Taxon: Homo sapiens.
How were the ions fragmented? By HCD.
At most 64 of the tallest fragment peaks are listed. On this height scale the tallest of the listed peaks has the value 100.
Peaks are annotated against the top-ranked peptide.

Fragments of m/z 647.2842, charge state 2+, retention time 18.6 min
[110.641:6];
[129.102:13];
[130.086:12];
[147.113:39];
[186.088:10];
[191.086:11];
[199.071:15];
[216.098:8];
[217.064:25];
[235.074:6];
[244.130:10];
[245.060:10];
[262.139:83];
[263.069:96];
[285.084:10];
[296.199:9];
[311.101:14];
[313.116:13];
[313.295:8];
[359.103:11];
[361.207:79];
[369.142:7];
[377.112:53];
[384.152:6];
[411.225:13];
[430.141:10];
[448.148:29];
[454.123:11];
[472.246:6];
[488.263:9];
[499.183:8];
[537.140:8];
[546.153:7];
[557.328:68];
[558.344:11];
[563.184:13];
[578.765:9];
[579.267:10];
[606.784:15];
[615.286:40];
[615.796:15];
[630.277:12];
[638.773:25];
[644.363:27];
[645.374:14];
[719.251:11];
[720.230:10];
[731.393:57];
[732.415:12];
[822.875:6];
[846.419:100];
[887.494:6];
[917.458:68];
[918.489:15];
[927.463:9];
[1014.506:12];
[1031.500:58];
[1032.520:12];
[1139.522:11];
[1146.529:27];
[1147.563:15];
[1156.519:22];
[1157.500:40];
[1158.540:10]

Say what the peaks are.
147.113 -> y1 +K, 262.139 -> y2 +D, 361.207 -> y3 +V, 557.328 -> y5 +PV, 644.363 -> y6 +S, 731.393 -> y7 +S, 846.419 -> y8 +D, 917.458 -> y9 +A, 1031.500 -> y10 +N, 1146.529 -> y11 +D, 263.069 -> b2 +M(+15.99)D, 377.112 -> b3 +N, 448.148 -> b4 +A, 129.102 -> y1-18, 130.086 -> y1-17, 244.130 -> y2-18, 199.071 -> b2-64, 245.060 -> b2-18, 313.116 -> b3-64, 359.103 -> b3-18, 384.152 -> b4-64, 430.141 -> b4-18, 546.153 -> b5-17, 235.074 -> a2, 615.286 -> precursor-64^2+, 638.773 -> precursor-17^2+, 186.088 -> internal NA, 296.199 -> internal PVV, 411.225 -> internal PVVD

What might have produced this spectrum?
M(+15.99)DNADSSPVVDK - 0.99

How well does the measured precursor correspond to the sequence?
Calc. m/z 647.2850, error -1.2 ppm.

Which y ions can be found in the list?
y1, y2, y3, y5, y6, y7, y8, y9, y10 and y11.

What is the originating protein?
Kinectin (KTN1, Q86UP2), residues 237 to 248.